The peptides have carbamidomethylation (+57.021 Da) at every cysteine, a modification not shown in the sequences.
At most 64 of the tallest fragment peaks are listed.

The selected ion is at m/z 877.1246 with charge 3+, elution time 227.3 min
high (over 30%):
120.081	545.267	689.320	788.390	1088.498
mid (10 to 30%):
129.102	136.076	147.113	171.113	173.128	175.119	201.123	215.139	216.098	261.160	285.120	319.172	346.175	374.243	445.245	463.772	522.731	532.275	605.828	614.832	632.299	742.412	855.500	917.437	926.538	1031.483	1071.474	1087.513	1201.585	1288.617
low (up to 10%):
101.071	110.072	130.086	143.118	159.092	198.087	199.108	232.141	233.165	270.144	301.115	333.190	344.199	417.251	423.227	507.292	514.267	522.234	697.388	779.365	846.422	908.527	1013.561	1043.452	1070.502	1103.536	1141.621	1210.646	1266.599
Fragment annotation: y1 +R 175.12; y2 +G 232.14; y3 +S 319.17; y5 +PE 545.27; y6 +S 632.30; y7 +G 689.32; y8 +V 788.39; y9 +Q[Deamidated] 917.44; y10 +N 1031.48; y11 +G 1088.50; y12 +I 1201.59; y13 +S 1288.62; b2 +TP 199.11; b3 +F 346.18; b4 +V 445.25; b5 +S 532.28; b7 +PL 742.41; b8 +L 855.50; b9 +A 926.54; b10 +S 1013.56; b11 +Q 1141.62; y4-NH3^2 216.10; y11-H2O 1070.50; y11-NH3 1071.47; b5-H2O 514.27; b9-H2O 908.53; b12-H2O 1210.65; a2 171.11; a4 417.25; int. SL-CO 173.13; int. SL 201.12; int. GNQ[Deamidated] 301.12; int. PFV 344.20; imm(Q) 101.07; imm(F) 120.08
First choice: TPFVSPLLASQSLSIGNQ[Deamidated]VGSPESGR, probability 95%
PTMs: deamidation on Q18; Monoisotopic mass: 2628.3395 Da; Share of listed intensity explained: 70%; Cleavages seen: 21 of 25; From protein: Acrosin-binding protein (ACRBP, Q8NEB7); Location: 402-427; Organism: Homo sapiens; Observed mass: 2628.352 Da; Order not fixed by the main ion series: T1-P2, P6-L7, S12-L13, P22-E23

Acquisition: The origin of the sample is Homo sapiens. Experimental condition: material: ejaculated spermatozoa. The peptides result from digestion with trypsin. Precursors were fragmented using HCD.